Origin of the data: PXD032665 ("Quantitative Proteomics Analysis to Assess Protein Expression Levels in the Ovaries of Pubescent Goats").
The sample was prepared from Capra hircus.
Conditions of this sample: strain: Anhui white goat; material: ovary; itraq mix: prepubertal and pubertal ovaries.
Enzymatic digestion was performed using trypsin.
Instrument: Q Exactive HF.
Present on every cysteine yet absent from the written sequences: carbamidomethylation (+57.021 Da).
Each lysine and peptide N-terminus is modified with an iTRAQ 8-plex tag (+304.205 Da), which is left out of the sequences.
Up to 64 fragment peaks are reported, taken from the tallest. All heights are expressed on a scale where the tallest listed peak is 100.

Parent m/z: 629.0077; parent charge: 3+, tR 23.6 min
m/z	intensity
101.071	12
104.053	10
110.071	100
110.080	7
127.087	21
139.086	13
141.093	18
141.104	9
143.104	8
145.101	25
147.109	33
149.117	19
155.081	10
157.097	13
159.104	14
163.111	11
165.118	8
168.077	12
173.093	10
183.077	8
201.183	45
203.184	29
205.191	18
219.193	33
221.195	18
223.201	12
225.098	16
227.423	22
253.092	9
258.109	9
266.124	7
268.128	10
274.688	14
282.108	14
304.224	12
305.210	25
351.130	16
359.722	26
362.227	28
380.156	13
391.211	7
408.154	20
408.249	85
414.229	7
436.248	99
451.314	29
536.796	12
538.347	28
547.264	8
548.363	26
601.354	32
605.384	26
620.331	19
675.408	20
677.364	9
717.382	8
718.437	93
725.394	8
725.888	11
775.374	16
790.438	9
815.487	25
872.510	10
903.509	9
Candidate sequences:
- MPPSHQLDHSK 0.99
Formula: C68[13C]14H133N23[15N]2O23S | Monoisotopic mass: 1884.0137 Da | Explained intensity: 33% | Backbone bonds with an ion: 7 of 10 | Residues the ladder does not order: P2-S4, H5-Q6
Marked peaks: imm Q = 101.071 | imm M = 104.053 | imm H = 110.071 | tag ion = 305.210 | a1+ = 408.249 | b1+ = 436.248 | y1+ = 451.314 | y2+ = 538.347 | y3+ = 675.408 | b4+ = 717.382 | y10++ = 725.394 | y4+ = 790.438 | y5+ = 903.509